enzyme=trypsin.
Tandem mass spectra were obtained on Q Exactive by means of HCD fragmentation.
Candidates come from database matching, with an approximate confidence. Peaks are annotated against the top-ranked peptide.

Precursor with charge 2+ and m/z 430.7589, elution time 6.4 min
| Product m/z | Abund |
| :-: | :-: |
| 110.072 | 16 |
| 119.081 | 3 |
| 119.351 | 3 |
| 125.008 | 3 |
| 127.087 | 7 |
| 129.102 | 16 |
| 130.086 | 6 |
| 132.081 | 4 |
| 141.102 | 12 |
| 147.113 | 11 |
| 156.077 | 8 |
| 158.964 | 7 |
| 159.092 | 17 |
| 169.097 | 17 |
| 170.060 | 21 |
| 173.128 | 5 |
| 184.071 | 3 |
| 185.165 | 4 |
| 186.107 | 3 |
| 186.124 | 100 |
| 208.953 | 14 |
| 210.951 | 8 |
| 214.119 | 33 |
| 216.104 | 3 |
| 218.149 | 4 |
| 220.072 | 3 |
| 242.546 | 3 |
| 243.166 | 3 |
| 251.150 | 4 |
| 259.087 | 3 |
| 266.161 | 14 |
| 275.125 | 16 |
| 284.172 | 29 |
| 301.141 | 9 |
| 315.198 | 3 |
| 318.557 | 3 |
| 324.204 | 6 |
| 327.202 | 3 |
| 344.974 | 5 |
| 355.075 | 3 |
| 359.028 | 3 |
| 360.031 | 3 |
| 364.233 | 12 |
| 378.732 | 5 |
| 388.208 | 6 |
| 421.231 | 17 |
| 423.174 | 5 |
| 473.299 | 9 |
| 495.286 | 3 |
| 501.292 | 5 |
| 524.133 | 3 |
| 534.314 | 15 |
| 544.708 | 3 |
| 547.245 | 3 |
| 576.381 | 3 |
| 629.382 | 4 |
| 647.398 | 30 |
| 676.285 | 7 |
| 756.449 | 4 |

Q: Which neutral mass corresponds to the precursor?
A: Neutral mass = 2 × (m/z − 1.00728) = 859.503 Da.

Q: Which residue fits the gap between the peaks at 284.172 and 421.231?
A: Measured gap 137.059 versus residue mass 137.059: a match to histidine (H).

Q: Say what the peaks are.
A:
y1 +K: 147.113
y2 +H: 284.172
y3 +H: 421.231
y4 +I: 534.314
y5 +I: 647.398
y5++: 324.204
b2 +NV: 214.119
b3 +I: 327.202
y1-H2O: 129.102
y1-NH3: 130.086
y2-H2O: 266.161
a2: 186.124
IH internal: 251.150
HH internal: 275.125
IIH internal: 364.233
IHH internal: 388.208
IIHH internal: 501.292
immonium H: 110.072

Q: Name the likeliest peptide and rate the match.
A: NVIIHHK
ID confidence: secure

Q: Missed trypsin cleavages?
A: None were missed.

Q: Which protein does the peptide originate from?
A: LOW QUALITY PROTEIN: complement factor I (cfi, A0ABM3EF61), residues 517 to 523.

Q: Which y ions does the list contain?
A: y1, y2, y3, y4 and y5.

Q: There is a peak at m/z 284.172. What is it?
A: The ion y2 accounts for m/z 284.172: the last 2 residues (HK), charge 1+.